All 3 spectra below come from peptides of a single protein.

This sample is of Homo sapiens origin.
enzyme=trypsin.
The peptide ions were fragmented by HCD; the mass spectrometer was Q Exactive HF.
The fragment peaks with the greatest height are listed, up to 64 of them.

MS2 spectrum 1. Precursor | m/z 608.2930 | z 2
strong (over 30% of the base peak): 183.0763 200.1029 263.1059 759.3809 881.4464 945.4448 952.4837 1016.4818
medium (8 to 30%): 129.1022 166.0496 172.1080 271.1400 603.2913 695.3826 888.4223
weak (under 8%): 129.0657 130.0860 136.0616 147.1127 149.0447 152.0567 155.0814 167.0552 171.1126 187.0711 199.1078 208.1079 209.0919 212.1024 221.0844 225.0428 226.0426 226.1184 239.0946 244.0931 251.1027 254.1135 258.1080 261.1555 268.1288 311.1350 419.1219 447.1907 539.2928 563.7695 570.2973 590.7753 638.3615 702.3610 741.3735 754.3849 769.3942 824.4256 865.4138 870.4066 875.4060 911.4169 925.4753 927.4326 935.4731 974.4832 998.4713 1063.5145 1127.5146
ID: AQAGEGVRPSPM[Oxidation] 99%
Assigned peaks:
129.07 internal-AG
172.11 a2
183.08 b2-NH3
187.07 internal-GE
199.11 y2-CH4SO
200.10 b2
244.09 internal-GEG
254.11 b3-NH3
258.11 internal-AGE
263.11 y2
271.14 b3
311.14 b4-NH3
447.19 y4
539.29 y5-CH4SO
563.77 y11-H2O++
603.29 y5
638.36 y6-CH4SO
695.38 y7-CH4SO
702.36 y6
741.37 y7-H2O
759.38 y7
769.39 b8
824.43 y8-CH4SO
870.41 y8-H2O
881.45 y9-CH4SO
888.42 y8
927.43 y9-H2O
935.47 b10-H2O
945.44 y9
952.48 y10-CH4SO
998.47 y10-H2O
1016.48 y10
1127.51 y11-NH3

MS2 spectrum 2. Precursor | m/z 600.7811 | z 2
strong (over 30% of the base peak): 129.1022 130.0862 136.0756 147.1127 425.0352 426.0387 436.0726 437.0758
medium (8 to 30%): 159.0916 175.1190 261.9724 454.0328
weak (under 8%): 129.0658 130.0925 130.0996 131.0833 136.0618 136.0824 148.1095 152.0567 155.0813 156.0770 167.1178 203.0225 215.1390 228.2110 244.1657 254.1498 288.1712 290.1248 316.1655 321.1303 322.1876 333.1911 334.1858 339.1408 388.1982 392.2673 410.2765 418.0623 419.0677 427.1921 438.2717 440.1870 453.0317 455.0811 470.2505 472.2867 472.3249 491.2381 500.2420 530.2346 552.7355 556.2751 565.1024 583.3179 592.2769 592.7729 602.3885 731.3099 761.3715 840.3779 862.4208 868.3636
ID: SNHTGYAHWK 98%
Assigned peaks:
129.10 y1-H2O
130.09 y1-NH3
136.08 imm(Y)
147.11 y1
159.09 imm(W)
316.17 y2-NH3
321.13 b3-H2O
333.19 y2
339.14 b3
440.19 b4
470.25 y3
491.24 y8-H2O++
500.24 y8++
731.31 b7
761.37 y6
840.38 a8
862.42 y7
868.36 b8

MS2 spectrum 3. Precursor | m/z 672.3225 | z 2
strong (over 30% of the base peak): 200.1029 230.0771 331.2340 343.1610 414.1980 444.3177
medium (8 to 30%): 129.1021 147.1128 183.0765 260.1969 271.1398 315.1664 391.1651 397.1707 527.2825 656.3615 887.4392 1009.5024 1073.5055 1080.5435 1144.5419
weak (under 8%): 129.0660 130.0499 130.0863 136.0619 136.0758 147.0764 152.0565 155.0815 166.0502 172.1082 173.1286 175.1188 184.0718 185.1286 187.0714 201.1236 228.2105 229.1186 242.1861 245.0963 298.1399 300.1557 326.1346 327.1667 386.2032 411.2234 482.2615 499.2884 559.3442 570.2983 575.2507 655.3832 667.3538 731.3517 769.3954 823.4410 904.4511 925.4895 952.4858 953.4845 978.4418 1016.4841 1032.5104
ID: AQAGEGVRPSPM[Oxidation]Q 99%
Assigned peaks:
129.07 y1-H2O
130.05 y1-NH3
147.08 y1
172.11 a2
183.08 b2-NH3
200.10 b2
271.14 b3
327.17 y3-CH4SO
343.16 internal-GEGV
391.17 y3
414.20 y4-CH4SO
575.25 y5
667.35 y6-CH4SO
731.35 y6
769.40 b8
823.44 y8-CH4SO
887.44 y8
925.49 a10
952.49 y9-CH4SO
953.48 b10
1009.50 y10-CH4SO
1016.48 y9
1073.51 y10
1080.54 y11-CH4SO
1144.54 y11

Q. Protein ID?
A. Pyridoxal kinase (PDXK, O00764).

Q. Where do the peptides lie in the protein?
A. SNHTGYAHWK (44-53), AQAGEGVRPSPM (276-287), AQAGEGVRPSPMQ (276-288).

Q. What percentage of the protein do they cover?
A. In residues: 23 of 312, or 7%.